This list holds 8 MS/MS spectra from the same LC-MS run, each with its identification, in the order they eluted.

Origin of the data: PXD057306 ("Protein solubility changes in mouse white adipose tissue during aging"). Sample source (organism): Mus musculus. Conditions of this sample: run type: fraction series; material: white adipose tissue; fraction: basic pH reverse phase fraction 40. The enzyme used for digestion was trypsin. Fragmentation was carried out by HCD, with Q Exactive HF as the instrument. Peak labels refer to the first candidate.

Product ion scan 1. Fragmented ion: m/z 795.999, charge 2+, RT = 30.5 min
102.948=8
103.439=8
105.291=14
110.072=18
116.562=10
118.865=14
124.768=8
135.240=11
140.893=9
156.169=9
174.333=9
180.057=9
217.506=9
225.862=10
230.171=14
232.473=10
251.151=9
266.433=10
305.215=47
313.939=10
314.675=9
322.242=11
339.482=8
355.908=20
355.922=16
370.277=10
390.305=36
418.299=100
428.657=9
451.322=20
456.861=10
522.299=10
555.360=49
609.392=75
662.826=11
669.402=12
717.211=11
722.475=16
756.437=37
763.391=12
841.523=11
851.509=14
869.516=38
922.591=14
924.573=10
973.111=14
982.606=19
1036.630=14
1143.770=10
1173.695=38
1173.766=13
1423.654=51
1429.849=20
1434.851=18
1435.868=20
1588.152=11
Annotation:
m/z 451.32: y(1) +K(tmtpro)
m/z 609.39: y(3) +GT
m/z 722.48: y(4) +I
m/z 922.59: y(6) +SL
m/z 1036.63: y(7) +N
m/z 1173.70: y(8) +H
m/z 418.30: b(1) +(tmtpro)-L
m/z 555.36: b(2) +H
m/z 669.40: b(3) +N
m/z 756.44: b(4) +S
m/z 869.52: b(5) +L
m/z 982.61: b(6) +I
m/z 851.51: b(5)-H2O
m/z 390.31: a(1)
m/z 841.52: a(5)
m/z 110.07: immonium H
m/z 305.22: intact tag
Plausible peptides: {"(tmtpro)-LHNSLIGTK(tmtpro)": "very strong"}
Protein: Vigilin (Hdlbp, Q8VDJ3)
Residues whose order the peaks leave open: G7-T8

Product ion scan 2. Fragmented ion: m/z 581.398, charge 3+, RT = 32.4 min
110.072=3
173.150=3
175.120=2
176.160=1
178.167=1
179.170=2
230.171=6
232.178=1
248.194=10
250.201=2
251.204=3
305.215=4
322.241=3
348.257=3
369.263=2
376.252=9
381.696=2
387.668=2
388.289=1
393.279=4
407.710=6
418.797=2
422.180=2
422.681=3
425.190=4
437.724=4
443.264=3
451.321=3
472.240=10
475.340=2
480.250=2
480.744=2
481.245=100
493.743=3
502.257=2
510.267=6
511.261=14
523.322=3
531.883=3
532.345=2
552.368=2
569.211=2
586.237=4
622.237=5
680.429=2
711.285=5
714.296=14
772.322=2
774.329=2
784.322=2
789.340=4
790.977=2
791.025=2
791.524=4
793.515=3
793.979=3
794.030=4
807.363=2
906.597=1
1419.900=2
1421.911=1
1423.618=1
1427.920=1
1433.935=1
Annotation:
m/z 451.32: y(1) +K(tmtpro)
m/z 552.37: y(2) +T
m/z 680.43: y(3) +Q
m/z 793.52: y(4) +I
m/z 906.60: y(5) +L
m/z 369.26: b(1)^2 +(tmtpro)-K(tmtpro)
m/z 418.80: b(2)^2 +V
m/z 475.34: b(3)^2 +L
m/z 531.88: b(4)^2 +I
m/z 305.22: intact tag
Plausible peptides: {"(tmtpro)-K(tmtpro)VLIQTK(tmtpro)": "strong"}
Protein: Heat shock protein 75 kDa, mitochondrial (Trap1, Q9CQN1)
Residues whose order the peaks leave open: none

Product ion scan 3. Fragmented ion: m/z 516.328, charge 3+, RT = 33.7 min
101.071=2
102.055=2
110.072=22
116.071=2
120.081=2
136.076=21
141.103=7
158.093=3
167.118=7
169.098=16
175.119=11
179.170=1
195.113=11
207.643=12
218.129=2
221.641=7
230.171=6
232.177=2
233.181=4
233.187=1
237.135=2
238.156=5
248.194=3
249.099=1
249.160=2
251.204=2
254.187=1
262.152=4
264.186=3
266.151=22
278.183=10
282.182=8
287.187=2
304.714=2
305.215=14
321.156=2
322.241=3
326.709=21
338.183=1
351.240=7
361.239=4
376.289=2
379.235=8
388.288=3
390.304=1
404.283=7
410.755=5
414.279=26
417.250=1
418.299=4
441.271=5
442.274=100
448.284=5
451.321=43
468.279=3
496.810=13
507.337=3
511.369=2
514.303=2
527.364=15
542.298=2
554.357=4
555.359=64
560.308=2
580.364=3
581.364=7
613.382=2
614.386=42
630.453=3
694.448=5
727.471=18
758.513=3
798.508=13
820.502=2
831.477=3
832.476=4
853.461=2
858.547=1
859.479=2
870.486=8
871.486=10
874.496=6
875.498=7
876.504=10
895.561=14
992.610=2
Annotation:
m/z 451.32: y(1) +K(tmtpro)
m/z 614.39: y(2) +Y
m/z 727.47: y(3) +L
m/z 798.51: y(4) +A
m/z 895.56: y(5) +P
m/z 448.28: y(5)^2
m/z 992.61: y(6) +P
m/z 496.81: y(6)^2
m/z 442.27: b(1) +(tmtpro)-H
m/z 221.64: b(1)^2
m/z 555.36: b(2) +L
m/z 278.18: b(2)^2
m/z 326.71: b(3)^2 +P
m/z 820.50: b(5) +PA
m/z 410.76: b(5)^2
m/z 414.28: a(1)
m/z 527.36: a(2)
m/z 141.10: internal-PA-CO
m/z 167.12: internal-PP-CO
m/z 169.10: internal-PA
m/z 195.11: internal-PP
m/z 266.15: internal-PPA
m/z 282.18: internal-PAL
m/z 379.24: internal-LPPA
m/z 542.30: internal-PPALY
m/z 110.07: immonium H
m/z 136.08: immonium Y
m/z 305.22: intact tag
Plausible peptides: {"(tmtpro)-HLPPALYK(tmtpro)": "very strong"}
Protein: Podocan (Podn, Q7TQ62)
Residues whose order the peaks leave open: none

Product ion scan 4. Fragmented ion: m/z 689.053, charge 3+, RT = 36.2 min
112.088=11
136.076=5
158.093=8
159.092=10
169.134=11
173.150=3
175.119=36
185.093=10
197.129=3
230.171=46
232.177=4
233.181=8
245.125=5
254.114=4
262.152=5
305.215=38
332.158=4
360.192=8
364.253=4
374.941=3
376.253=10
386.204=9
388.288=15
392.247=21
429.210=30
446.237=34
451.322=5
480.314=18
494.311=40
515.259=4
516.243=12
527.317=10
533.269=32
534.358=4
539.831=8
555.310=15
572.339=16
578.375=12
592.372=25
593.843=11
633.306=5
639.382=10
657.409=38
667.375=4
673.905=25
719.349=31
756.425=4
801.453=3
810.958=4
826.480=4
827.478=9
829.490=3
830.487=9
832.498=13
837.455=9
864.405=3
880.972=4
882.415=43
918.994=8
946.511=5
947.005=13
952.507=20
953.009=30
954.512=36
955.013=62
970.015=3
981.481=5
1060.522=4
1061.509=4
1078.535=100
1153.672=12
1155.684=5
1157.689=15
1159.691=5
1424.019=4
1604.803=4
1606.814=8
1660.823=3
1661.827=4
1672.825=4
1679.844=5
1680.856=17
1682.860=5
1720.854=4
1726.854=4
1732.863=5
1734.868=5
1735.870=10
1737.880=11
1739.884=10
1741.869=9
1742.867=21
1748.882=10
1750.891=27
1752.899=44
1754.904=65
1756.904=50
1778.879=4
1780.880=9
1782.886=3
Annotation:
m/z 175.12: y(1) +R
m/z 262.15: y(2) +S
m/z 446.24: y(4) +PS
m/z 533.27: y(5) +S
m/z 719.35: y(6) +W
m/z 882.42: y(7) +Y
m/z 981.48: y(8) +V
m/z 1078.54: y(9) +P
m/z 837.46: y(11)^2 +YK(tmtpro)
m/z 392.25: b(1) +(tmtpro)-S
m/z 555.31: b(2) +Y
m/z 494.31: b(3)^2 +K(tmtpro)
m/z 592.37: b(5)^2 +PV
m/z 673.91: b(6)^2 +Y
m/z 158.09: y(1)-NH3
m/z 245.13: y(2)-NH3
m/z 332.16: y(3)-NH3
m/z 429.21: y(4)-NH3
m/z 515.26: y(5)-H2O
m/z 516.24: y(5)-NH3
m/z 864.41: y(7)-H2O
m/z 1060.52: y(9)-H2O
m/z 1061.51: y(9)-NH3
m/z 801.45: b(8)-H2O^2
m/z 364.25: a(1)
m/z 527.32: a(2)
m/z 360.19: internal-PVY
m/z 633.31: internal-PVYWS
m/z 112.09: immonium R-NH3
m/z 136.08: immonium Y
m/z 159.09: immonium W
m/z 305.22: intact tag
Plausible peptides: {"(tmtpro)-SYK(tmtpro)PVYWSPSSR": "very strong"}
Protein: Isoleucine--tRNA ligase, mitochondrial (Iars2, Q8BIJ6)
Residues whose order the peaks leave open: P9-S10

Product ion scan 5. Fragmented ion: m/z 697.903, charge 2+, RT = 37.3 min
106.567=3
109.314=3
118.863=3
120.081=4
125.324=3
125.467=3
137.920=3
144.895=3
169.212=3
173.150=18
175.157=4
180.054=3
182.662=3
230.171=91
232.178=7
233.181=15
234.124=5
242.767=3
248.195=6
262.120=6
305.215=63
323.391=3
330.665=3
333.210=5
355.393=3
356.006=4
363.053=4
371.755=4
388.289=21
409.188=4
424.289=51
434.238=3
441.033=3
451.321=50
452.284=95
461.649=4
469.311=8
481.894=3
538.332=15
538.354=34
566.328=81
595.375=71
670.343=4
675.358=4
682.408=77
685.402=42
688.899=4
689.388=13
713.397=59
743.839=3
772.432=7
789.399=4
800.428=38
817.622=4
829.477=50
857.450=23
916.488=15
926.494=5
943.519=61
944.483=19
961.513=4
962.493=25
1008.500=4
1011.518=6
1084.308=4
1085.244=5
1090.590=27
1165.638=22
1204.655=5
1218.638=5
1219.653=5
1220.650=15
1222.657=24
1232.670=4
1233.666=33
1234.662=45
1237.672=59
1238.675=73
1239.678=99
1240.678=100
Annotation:
m/z 451.32: y(1) +K(tmtpro)
m/z 538.35: y(2) +S
m/z 595.38: y(3) +G
m/z 682.41: y(4) +S
m/z 829.48: y(5) +F
m/z 943.52: y(6) +N
m/z 452.28: b(1) +(tmtpro)-F
m/z 566.33: b(2) +N
m/z 713.40: b(3) +F
m/z 800.43: b(4) +S
m/z 857.45: b(5) +G
m/z 944.48: b(6) +S
m/z 926.49: y(6)-NH3
m/z 424.29: a(1)
m/z 538.33: a(2)
m/z 685.40: a(3)
m/z 772.43: a(4)
m/z 916.49: a(6)
m/z 688.90: precursor-H2O^2
m/z 689.39: precursor-NH3^2
m/z 234.12: internal-NF-CO
m/z 262.12: internal-NF
m/z 120.08: immonium F
m/z 305.22: intact tag
Plausible peptides: {"(tmtpro)-FNFSGSK(tmtpro)": "very strong"}
Protein: AHNAK nucleoprotein (Ahnak, E9Q616)
Residues whose order the peaks leave open: none

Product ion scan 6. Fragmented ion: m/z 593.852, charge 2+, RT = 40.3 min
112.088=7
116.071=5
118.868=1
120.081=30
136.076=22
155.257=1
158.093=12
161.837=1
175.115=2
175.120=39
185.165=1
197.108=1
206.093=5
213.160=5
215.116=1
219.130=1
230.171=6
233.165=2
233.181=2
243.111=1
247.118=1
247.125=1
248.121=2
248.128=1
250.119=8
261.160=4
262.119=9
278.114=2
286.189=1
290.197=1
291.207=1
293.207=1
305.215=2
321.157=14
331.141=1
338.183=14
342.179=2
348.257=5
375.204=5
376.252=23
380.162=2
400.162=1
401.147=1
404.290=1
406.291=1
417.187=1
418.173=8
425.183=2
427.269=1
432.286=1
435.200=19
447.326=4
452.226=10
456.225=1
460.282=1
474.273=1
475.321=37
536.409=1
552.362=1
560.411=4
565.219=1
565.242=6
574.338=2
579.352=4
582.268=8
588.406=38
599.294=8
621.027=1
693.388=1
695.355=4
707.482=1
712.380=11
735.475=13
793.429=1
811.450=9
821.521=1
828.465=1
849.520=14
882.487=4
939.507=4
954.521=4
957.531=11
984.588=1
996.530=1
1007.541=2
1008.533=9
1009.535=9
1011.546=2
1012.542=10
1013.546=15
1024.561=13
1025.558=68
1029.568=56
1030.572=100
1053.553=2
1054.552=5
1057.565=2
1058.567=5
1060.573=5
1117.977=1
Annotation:
m/z 175.12: y(1) +R
m/z 338.18: y(2) +Y
m/z 452.23: y(3) +N
m/z 599.29: y(4) +F
m/z 712.38: y(5) +L
m/z 811.45: y(6) +V
m/z 376.25: b(1) +(tmtpro)-A
m/z 475.32: b(2) +V
m/z 588.41: b(3) +L
m/z 735.48: b(4) +F
m/z 849.52: b(5) +N
m/z 158.09: y(1)-NH3
m/z 321.16: y(2)-NH3
m/z 435.20: y(3)-NH3
m/z 582.27: y(4)-NH3
m/z 695.36: y(5)-NH3
m/z 348.26: a(1)
m/z 447.33: a(2)
m/z 560.41: a(3)
m/z 707.48: a(4)
m/z 821.52: a(5)
m/z 185.17: internal-VL-CO
m/z 213.16: internal-VL
m/z 233.17: internal-LF-CO
m/z 250.12: internal-NY-CO
m/z 261.16: internal-LF
m/z 262.12: internal-FN
m/z 278.11: internal-NY
m/z 375.20: internal-LFN
m/z 425.18: internal-FNY
m/z 474.27: internal-VLFN
m/z 112.09: immonium R-NH3
m/z 120.08: immonium F
m/z 136.08: immonium Y
m/z 305.22: intact tag
Plausible peptides: {"(tmtpro)-AVLFNYR": "very strong"}
Protein: Complement C3 (C3, P01027)
Residues whose order the peaks leave open: none

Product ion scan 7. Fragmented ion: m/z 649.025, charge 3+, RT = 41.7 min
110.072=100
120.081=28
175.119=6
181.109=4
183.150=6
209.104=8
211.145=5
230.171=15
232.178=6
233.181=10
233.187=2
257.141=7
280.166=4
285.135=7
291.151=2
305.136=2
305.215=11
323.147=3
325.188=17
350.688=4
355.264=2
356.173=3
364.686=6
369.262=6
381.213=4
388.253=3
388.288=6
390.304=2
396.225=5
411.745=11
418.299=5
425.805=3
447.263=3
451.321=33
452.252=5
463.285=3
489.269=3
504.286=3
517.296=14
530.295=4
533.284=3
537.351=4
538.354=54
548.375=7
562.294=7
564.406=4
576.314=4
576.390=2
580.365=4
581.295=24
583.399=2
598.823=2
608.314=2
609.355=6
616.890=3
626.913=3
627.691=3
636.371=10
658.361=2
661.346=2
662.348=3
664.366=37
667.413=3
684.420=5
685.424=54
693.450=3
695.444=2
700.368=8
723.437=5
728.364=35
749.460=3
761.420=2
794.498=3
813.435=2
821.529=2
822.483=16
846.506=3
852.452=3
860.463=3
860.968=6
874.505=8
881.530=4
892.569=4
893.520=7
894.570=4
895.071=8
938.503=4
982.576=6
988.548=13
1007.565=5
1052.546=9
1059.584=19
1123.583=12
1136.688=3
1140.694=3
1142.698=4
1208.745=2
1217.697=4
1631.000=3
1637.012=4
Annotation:
m/z 451.32: y(1) +K(tmtpro)
m/z 538.35: y(2) +S
m/z 685.42: y(3) +F
m/z 822.48: y(4) +H
m/z 411.75: y(4)^2
m/z 893.52: y(5) +A
m/z 447.26: y(5)^2
m/z 1007.57: y(6) +N
m/z 504.29: y(6)^2
m/z 1217.70: y(8) +PL
m/z 609.36: y(8)^2
m/z 452.25: b(1) +(tmtpro)-M(ox)
m/z 581.30: b(2) +E
m/z 728.36: b(3) +F
m/z 938.50: b(5) +PL
m/z 1052.55: b(6) +N
m/z 1123.58: b(7) +A
m/z 667.41: y(3)-H2O
m/z 517.30: b(2)-CH4SO
m/z 664.37: b(3)-CH4SO
m/z 761.42: b(4)-CH4SO
m/z 874.51: b(5)-CH4SO
m/z 988.55: b(6)-CH4SO
m/z 1059.58: b(7)-CH4SO
m/z 700.37: a(3)
m/z 627.69: precursor-CH4SO^3
m/z 181.11: internal-AH-CO
m/z 183.15: internal-PL-CO
m/z 209.10: internal-AH
m/z 211.15: internal-PL
m/z 257.14: internal-HF-CO
m/z 285.14: internal-HF
m/z 323.15: internal-NAH
m/z 325.19: internal-PLN
m/z 356.17: internal-AHF
m/z 396.23: internal-PLNA
m/z 533.28: internal-PLNAH
m/z 110.07: immonium H
m/z 120.08: immonium F
m/z 305.22: intact tag
Plausible peptides: {"(tmtpro)-M(ox)EFPLNAHFSK(tmtpro)": "very strong"}
Protein: Collagen alpha-3(VI) chain (Col6a3, E9PWQ3)
Residues whose order the peaks leave open: P4-L5

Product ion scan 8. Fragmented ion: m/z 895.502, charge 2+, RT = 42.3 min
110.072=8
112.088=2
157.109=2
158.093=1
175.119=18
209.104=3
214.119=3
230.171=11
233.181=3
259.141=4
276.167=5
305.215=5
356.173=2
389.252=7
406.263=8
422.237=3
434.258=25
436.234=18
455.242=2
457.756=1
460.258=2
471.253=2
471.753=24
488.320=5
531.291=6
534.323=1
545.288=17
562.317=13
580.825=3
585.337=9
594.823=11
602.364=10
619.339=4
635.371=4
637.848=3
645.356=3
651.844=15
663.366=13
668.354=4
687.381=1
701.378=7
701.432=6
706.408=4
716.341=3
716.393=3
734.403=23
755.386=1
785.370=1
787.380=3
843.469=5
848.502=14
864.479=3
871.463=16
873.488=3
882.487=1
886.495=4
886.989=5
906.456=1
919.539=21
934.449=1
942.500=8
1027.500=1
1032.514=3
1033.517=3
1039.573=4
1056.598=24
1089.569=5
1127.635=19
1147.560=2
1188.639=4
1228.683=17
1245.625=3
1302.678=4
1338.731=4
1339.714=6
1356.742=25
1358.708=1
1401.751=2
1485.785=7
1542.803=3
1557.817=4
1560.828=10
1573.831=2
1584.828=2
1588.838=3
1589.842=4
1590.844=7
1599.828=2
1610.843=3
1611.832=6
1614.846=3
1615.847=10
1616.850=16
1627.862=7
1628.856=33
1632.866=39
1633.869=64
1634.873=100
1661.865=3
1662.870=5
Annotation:
m/z 175.12: y(1) +R
m/z 276.17: y(2) +T
m/z 389.25: y(3) +L
m/z 488.32: y(4) +V
m/z 602.36: y(5) +N
m/z 701.43: y(6) +V
m/z 848.50: y(7) +F
m/z 919.54: y(8) +A
m/z 1056.60: y(9) +H
m/z 1127.64: y(10) +A
m/z 1228.68: y(11) +T
m/z 1356.74: y(12) +Q
m/z 434.26: b(1) +(tmtpro)-E
m/z 562.32: b(2) +Q
m/z 663.37: b(3) +T
m/z 734.40: b(4) +A
m/z 871.46: b(5) +H
m/z 942.50: b(6) +A
m/z 471.75: b(6)^2
m/z 1089.57: b(7) +F
m/z 545.29: b(7)^2
m/z 1188.64: b(8) +V
m/z 594.82: b(8)^2
m/z 1302.68: b(9) +N
m/z 651.84: b(9)^2
m/z 1401.75: b(10) +V
m/z 701.38: b(10)^2
m/z 157.11: y(1)-H2O
m/z 158.09: y(1)-NH3
m/z 259.14: y(2)-NH3
m/z 585.34: y(5)-NH3
m/z 1039.57: y(9)-NH3
m/z 1338.73: y(12)-H2O
m/z 1339.71: y(12)-NH3
m/z 645.36: b(3)-H2O
m/z 716.39: b(4)-H2O
m/z 406.26: a(1)
m/z 534.32: a(2)
m/z 635.37: a(3)
m/z 706.41: a(4)
m/z 843.47: a(5)
m/z 886.50: precursor-H2O^2
m/z 886.99: precursor-NH3^2
m/z 209.10: internal-AH
m/z 214.12: internal-VN
m/z 356.17: internal-HAF
m/z 455.24: internal-HAFV
m/z 460.26: internal-FVNV
m/z 110.07: immonium H
m/z 112.09: immonium R-NH3
m/z 305.22: intact tag
Plausible peptides: {"(tmtpro)-EQTAHAFVNVLTR": "very strong"}
Protein: Fatty acid synthase (Fasn, P19096)
Residues whose order the peaks leave open: none